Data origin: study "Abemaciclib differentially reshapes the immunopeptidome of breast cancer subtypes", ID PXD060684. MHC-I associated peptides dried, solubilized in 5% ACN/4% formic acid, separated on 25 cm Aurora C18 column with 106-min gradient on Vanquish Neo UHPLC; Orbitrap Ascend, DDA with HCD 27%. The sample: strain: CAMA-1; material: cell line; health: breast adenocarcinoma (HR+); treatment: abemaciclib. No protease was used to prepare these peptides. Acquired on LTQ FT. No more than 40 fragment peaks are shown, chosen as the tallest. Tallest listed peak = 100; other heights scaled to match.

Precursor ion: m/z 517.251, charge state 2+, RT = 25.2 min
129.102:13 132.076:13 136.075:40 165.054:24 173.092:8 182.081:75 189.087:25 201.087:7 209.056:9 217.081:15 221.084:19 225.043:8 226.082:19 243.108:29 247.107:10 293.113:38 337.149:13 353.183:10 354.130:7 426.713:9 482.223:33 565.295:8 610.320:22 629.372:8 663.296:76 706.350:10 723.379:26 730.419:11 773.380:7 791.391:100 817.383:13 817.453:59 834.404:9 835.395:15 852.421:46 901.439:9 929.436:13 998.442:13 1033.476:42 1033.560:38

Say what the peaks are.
{"136.075": "Imm-Y", "173.092": "internal AE-28", "182.081": "y1", "201.087": "internal AE", "226.082": "b2-17", "243.108": "b2", "293.113": "y2-18", "353.183": "b7-18(2+)", "426.713": "b8(2+)", "482.223": "internal PPSAE", "663.296": "y6", "706.350": "b7-17", "723.379": "b7", "773.380": "y7-18", "791.391": "y7", "834.404": "b8-18", "835.395": "b8-17", "852.421": "b8", "901.439": "y8-18"}

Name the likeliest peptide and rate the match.
NQKPPSAEY
Probability correct: 99%

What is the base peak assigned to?
At m/z 791.391: y7, corresponding to the last 7 residues (KPPSAEY), charge 1+.

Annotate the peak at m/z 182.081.
The identity of the m/z 182.081 peak is y1: the last residue (Y), charge 1+.

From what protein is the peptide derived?
Microtubule-actin cross-linking factor 1, isoforms 6/7 (MACF1, O94854), residues 1496 to 1504.

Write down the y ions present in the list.
y1, y6 and y7.